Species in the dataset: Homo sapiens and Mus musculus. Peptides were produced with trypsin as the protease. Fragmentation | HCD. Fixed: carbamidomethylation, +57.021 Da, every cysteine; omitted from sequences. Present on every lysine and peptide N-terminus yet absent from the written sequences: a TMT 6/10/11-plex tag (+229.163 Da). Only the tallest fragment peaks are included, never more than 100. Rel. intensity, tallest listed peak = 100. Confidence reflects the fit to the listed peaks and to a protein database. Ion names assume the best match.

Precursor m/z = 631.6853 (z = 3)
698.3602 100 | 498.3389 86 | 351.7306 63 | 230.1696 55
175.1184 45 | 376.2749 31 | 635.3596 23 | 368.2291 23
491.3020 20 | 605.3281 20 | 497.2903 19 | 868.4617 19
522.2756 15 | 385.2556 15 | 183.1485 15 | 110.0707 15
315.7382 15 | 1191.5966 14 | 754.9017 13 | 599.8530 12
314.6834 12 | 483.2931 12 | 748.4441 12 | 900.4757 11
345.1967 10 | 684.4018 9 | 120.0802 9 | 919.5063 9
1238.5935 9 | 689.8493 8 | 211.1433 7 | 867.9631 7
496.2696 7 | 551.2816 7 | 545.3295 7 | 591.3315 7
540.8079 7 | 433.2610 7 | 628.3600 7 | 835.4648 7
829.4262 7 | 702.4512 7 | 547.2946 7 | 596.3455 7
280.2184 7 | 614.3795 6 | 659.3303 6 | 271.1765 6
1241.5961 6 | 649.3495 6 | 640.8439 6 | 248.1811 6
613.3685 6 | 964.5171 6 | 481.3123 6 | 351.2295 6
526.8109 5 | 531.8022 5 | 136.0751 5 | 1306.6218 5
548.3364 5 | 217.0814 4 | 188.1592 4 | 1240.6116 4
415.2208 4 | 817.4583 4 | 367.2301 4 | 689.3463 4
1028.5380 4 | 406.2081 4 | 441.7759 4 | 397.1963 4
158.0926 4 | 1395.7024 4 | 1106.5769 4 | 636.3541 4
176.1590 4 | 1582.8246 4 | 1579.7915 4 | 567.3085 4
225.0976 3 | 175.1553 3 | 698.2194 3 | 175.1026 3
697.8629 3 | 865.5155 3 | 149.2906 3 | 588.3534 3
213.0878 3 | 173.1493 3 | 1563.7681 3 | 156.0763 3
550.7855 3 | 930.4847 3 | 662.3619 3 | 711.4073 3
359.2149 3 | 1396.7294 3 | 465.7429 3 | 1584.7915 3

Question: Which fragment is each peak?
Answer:
- 175.1184: y1 +R
- 385.2556: y3 +PI
- 498.3389: y4 +L
- 613.3685: y5 +D
- 684.4018: y6 +A
- 900.4757: y8 +SE
- 1028.5380: y9 +Q
- 1191.5966: y10 +Y
- 1306.6218: y11 +D
- 702.4512: b2 +KD
- 351.7306: b2^2
- 865.5155: b3 +Y
- 433.2610: b3^2
- 497.2903: b4^2 +Q
- 540.8079: b5^2 +S
- 605.3281: b6^2 +E
- 640.8439: b7^2 +A
- 1395.7024: b8 +D
- 698.3602: b8^2
- 754.9017: b9^2 +L
- 158.0926: y1-NH3
- 271.1765: y2-NH3
- 368.2291: y3-NH3
- 481.3123: y4-NH3
- 531.8022: b5-H2O^2
- 689.8493: b8-NH3^2
- 183.1485: internal LP-CO
- 211.1433: internal LP
- 217.0814: internal SE
- 136.0751: immonium Y
- 230.1696: cleaved tag

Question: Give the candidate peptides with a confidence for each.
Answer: KDYQSEADLPIR
Certainty: 99%
Close rivals: none in contention